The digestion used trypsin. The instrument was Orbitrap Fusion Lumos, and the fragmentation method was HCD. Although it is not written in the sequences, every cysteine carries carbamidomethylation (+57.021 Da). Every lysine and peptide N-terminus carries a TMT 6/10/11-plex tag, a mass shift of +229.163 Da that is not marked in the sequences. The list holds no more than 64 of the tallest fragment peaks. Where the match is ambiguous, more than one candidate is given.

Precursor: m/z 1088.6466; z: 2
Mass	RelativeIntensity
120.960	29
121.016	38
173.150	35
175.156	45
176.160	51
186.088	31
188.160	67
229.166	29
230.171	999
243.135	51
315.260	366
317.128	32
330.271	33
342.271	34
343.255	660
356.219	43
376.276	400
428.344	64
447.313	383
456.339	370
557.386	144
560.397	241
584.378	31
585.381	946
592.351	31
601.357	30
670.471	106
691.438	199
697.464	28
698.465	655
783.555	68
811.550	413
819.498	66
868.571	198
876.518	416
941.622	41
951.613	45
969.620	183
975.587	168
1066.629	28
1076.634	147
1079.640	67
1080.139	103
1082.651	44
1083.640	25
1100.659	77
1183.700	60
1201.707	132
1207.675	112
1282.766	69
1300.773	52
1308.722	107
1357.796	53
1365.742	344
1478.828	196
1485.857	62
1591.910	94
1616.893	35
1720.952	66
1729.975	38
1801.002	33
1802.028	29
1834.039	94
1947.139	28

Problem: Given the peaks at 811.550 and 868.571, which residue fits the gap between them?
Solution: A gap of 57.021 fits glycine (G), residue mass 57.021.

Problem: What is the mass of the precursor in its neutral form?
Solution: M = (m/z − 1.00728) × 2 = 2175.279 Da.

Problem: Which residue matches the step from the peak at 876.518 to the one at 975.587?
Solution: Peak-to-peak difference 99.069; matches valine (V), residue mass 99.068.

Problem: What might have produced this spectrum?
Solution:
1) ILELLGTMTVGQMLAK 0.99

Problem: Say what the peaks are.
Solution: GQ internal = 186.088; intact tag = 230.171; LE internal = 243.135; a1 = 315.260; GQM internal = 317.128; b1 = 343.255; LEL internal = 356.219; y1 = 376.276; a2 = 428.344; y2 = 447.313; b2 = 456.339; a3 = 557.386; y3 = 560.397; b3 = 585.381; a4 = 670.471; y4 = 691.438; b4 = 698.465; a5 = 783.555; b5 = 811.550; y5 = 819.498; b6 = 868.571; y6 = 876.518; a7 = 941.622; b7-H2O = 951.613; b7 = 969.620; y7 = 975.587; y8 = 1076.634; prec-H2O++ = 1079.640; prec-NH3++ = 1080.139; b8-H2O = 1082.651; b8-H2O isotope = 1083.640; b8 = 1100.659; b9-H2O = 1183.700; b9 = 1201.707; y9 = 1207.675; b10-H2O = 1282.766; b10 = 1300.773; y10 = 1308.722; b11 = 1357.796; y11 = 1365.742; y12 = 1478.828; b12 = 1485.857; y13 = 1591.910; b13 = 1616.893; y14 = 1720.952; b14 = 1729.975; b15 = 1801.002; b15 isotope = 1802.028; y15 = 1834.039

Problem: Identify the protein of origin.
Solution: Tyrosine--tRNA ligase (tyrS, Q31K19), residues 143 to 158.

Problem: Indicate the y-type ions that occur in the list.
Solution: y1, y2, y3, y4, y5, y6, y7, y8, y9, y10, y11, y12, y13, y14 and y15.

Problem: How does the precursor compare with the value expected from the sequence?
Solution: m/z calculated: 1088.6461. Resulting error: +0.5 ppm.